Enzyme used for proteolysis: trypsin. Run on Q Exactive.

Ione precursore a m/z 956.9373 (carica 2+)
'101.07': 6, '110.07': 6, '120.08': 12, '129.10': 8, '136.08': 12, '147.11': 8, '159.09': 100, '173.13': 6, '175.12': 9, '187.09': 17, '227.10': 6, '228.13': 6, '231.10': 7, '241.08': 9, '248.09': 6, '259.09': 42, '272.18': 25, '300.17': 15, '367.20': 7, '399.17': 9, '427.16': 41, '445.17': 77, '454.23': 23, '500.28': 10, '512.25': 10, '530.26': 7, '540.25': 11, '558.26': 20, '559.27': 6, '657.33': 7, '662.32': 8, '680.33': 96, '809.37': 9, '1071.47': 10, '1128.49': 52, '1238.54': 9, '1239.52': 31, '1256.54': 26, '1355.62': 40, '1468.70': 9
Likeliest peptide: EEWIVQGDFEPESGYK (prob. 0.99)
Modifications: none | Chemical formula: C87H121N19O30 | Precursor neutral mass: 1911.860 Da | Order not shown by the fragments: D8-F9, P11-E12, G14-Y15
Interpreted peaks: y1+ +K at 147.11, y3+ +GY at 367.20, y4+ +S at 454.23, y6+ +PE at 680.33, y7+ +E at 809.37, y9+ +DF at 1071.47, y10+ +G at 1128.49, y11+ +Q at 1256.54, y12+ +V at 1355.62, y13+ +I at 1468.70, b2+ +EE at 259.09, b3+ +W at 445.17, b4+ +I at 558.26, b5+ +V at 657.33, y1-H2O+ at 129.10, y6-H2O+ at 662.32, y11-H2O+ at 1238.54, y11-NH3+ at 1239.52, b2-H2O+ at 241.08, b3-H2O+ at 427.16, b4-H2O+ at 540.25, a2+ at 231.10, a4+ at 530.26, internal-EP at 227.10, internal-VQ at 228.13, internal-WI-CO at 272.18, internal-WI at 300.17, Imm-Q at 101.07, Imm-F at 120.08, Imm-Y at 136.08, Imm-W at 159.09